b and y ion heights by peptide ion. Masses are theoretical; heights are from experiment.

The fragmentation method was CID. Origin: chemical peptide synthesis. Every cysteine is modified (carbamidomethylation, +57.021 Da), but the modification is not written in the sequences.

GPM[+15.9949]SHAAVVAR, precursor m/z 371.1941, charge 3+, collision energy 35
155.081/10.1 b2
173.116/4.5 y3++
175.119/16.9 y1
222.650/16.9 y4++
246.156/24.7 y2
258.169/4.5 y5++
263.608/29.2 b5++
293.687/28.1 y6++
299.126/33.7 b6++
302.117/20.2 b3
334.645/73.0 b7++
345.224/89.9 y3
362.217/11.2 y7++
384.179/29.2 b8++
389.149/4.5 b4
405.733/70.8 y8++
433.713/7.9 b9++
444.293/88.8 y4
469.232/4.5 b10++
479.250/100.0 y9++
515.330/49.4 y5
526.208/20.2 b5
527.777/6.7 y10++
586.367/14.6 y6
597.245/4.5 b6
668.282/10.1 b7
767.350/4.5 b8

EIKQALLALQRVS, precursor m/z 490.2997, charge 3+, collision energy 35
205.118/3.0 y2
243.134/2.0 b2
245.143/3.0 y4++
250.147/2.0 b4++
285.666/2.0 b5++
301.685/9.0 y5++
337.203/14.0 y6++
342.208/6.0 b6++
361.219/19.0 y3
371.229/2.0 b3
393.745/14.0 y7++
398.750/20.0 b7++
434.269/43.0 b8++
450.287/5.0 y8++
499.287/4.0 b4
549.835/7.0 y10++
554.840/23.0 b10++
570.325/7.0 b5
602.362/32.0 y5
613.883/6.0 y11++
632.890/27.0 b11++
670.425/2.0 y12++
673.399/45.0 y6
682.425/100.0 b12++
683.409/30.0 b6
786.483/5.0 y7
796.493/6.0 b7
867.530/10.0 b8

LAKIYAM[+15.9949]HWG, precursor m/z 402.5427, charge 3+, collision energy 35
157.115/6.0 b3++
185.128/7.0 b2
200.092/2.0 y3++
262.119/5.0 y2
295.189/2.0 b5++
309.129/3.0 y5++
313.223/2.0 b3
330.708/2.0 b6++
390.660/4.0 y6++
426.307/3.0 b4
447.202/1.0 y7++
472.755/12.0 b8++
511.250/47.0 y8++
546.768/100.0 y9++
565.794/2.0 b9++
589.371/2.0 b5
617.250/6.0 y5
780.313/2.0 y6
893.397/3.0 y7

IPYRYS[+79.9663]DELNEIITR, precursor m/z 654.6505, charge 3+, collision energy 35
211.144/2.6 b2
276.167/11.7 y2
316.192/2.6 y5++
347.190/3.9 b5++
373.214/6.5 y6++
374.207/2.6 b3
389.251/62.3 y3
429.756/11.7 y7++
430.689/5.2 b6++
488.202/10.4 b7++
494.277/3.9 y8++
502.335/63.6 y4
530.309/6.5 b4
551.791/19.5 y9++
552.724/50.6 b8++
609.266/48.1 b9++
631.377/58.4 y5
635.290/48.1 y10++
666.287/13.0 b10++
693.372/5.2 b5
716.821/13.0 y11++
730.808/40.3 b11++
745.420/80.5 y6
787.350/23.4 b12++
794.872/7.8 y12++
843.892/13.0 b13++
858.504/18.2 y7
860.370/32.5 b6
876.404/55.8 y13++
894.416/6.5 b14++
924.930/100.0 y14++
975.397/6.5 b7
987.547/5.2 y8
1102.574/2.6 y9
1104.440/14.3 b8
1217.524/10.4 b9

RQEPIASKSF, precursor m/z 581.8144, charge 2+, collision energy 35
166.086/2.0 y1
253.118/22.0 y2
285.167/5.0 b2
348.195/1.0 b6++
375.213/1.0 y7++
381.213/16.0 y3
391.711/4.0 b7++
414.210/37.0 b3
439.735/2.0 y8++
455.759/14.0 b8++
468.245/23.0 y4
499.275/100.0 b9++
503.764/3.0 y9++
511.262/7.0 b4
539.282/16.0 y5
624.346/49.0 b5
695.383/94.0 b6
749.419/15.0 y7
782.416/84.0 b7
910.510/75.0 b8
997.543/2.0 b9
1006.520/1.0 y9

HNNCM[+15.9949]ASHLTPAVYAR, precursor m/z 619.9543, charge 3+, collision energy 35
252.109/6.2 b2
338.692/5.0 y6++
409.219/2.5 y3
445.758/2.5 y8++
484.677/47.5 b8++
508.288/3.8 y4
514.288/11.2 y9++
526.183/1.2 b4
541.219/28.8 b9++
557.804/2.5 y10++
579.325/3.8 y5
591.743/57.5 b10++
593.322/52.5 y11++
666.840/2.5 y12++
673.218/2.5 b5
676.378/100.0 y6
725.322/6.2 b13++
744.255/5.0 b6
746.855/3.8 y13++
777.425/60.0 y7
803.877/31.2 y14++
806.853/3.8 b14++
831.287/10.0 b7
842.372/3.8 b15++
860.898/57.5 y15++
890.509/26.2 y8
968.346/3.8 b8
1027.568/2.5 y9

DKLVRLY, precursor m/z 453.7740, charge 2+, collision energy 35
182.081/4.0 y1
244.129/18.0 b2
295.165/3.0 y2
306.695/2.0 b5++
357.213/18.0 b3
363.237/7.0 b6++
396.261/67.0 y6++
456.282/2.0 b4
550.335/75.0 y4
612.383/4.0 b5
663.419/100.0 y5
725.467/4.0 b6

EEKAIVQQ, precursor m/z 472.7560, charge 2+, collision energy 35
147.076/40.3 y1
259.092/7.5 b2
275.135/100.0 y2
343.713/1.5 y6++
374.203/98.5 y3
387.187/4.5 b3
399.721/4.5 b7++
408.235/14.9 y7++
458.225/9.0 b4
487.287/7.5 y4
558.325/11.9 y5
571.309/20.9 b5
670.377/20.9 b6
686.420/13.4 y6
798.436/26.9 b7